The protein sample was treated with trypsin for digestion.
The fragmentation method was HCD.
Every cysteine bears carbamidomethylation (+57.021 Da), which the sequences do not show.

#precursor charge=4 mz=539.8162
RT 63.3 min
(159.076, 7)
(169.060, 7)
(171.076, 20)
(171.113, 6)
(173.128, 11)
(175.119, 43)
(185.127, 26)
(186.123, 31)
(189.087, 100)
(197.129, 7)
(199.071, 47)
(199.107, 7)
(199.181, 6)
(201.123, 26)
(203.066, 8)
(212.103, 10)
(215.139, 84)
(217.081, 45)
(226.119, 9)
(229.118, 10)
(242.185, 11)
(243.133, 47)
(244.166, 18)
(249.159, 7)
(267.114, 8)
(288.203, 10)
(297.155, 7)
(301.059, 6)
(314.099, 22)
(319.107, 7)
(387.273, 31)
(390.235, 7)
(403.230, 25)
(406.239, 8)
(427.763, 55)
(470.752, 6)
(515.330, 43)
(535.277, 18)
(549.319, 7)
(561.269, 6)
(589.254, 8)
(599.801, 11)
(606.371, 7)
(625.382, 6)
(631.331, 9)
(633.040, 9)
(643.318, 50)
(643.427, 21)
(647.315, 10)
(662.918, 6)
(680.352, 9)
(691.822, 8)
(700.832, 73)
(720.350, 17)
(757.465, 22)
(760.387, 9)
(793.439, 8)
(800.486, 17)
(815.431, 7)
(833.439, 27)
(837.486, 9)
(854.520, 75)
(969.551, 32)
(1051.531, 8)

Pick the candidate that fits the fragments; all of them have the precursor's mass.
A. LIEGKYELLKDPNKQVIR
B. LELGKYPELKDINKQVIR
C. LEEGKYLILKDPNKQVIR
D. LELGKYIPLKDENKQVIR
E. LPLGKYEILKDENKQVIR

Chosen: C (LEEGKYLILKDPNKQVIR). Match counts for b and y ions: 11 for A, 7 for B, 14 for C, 7 for D and 6 for E.

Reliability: confident, 99%
Assignments:
175.119: y1
288.203: y2
387.273: y3
515.330: y4
643.427: y5
757.465: y6
854.520: y7
427.763: y7 2+
969.551: y8
549.319: y9 2+
800.486: y13 2+
243.133: b2
720.350: b6
833.439: b7
837.486: y7-NH3
815.431: b7-H2O
215.139: a2
186.123: int. GK
212.103: int. PN
242.185: int. LK
390.235: int. YLI